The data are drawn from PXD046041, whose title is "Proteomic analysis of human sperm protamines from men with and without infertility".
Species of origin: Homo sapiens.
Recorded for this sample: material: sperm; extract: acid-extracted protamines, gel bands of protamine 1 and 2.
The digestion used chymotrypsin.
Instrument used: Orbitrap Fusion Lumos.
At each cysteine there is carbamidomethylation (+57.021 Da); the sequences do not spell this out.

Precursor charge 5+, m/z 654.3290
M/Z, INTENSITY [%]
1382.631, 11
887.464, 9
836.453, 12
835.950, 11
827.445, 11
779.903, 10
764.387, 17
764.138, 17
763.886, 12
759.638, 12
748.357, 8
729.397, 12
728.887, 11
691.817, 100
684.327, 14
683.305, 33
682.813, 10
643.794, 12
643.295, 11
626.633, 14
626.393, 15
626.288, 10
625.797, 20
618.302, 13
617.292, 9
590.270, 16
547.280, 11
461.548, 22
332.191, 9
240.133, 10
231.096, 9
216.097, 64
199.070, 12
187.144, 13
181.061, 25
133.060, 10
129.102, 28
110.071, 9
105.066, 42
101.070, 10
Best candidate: SQTEEKAQGKSQKQITIPSQEQEHSQKAN
How sure: strong
Chemical formula: C134H223N43O52; Theoretical neutral mass: 3266.6127 Da; Precursor error: -1.3 ppm; Protein: Semenogelin-1 (SEMG1, P04279); Protein positions: 316-344; Measured neutral mass: 3266.609 Da
Fragment matches: y1 133.06, y3 332.19, y5 547.28, y11++ 643.30, y12 1382.63, y12++ 691.82, y12+++ 461.55, y13++ 748.36, b2 216.10, b14++ 779.90, y12-H2O++ 682.81, y12-NH3++ 683.31, b2-NH3 199.07, b15-H2O++ 827.45, internal TE 231.10, imm. Q 101.07, imm. H 110.07, y11++ iso1 643.79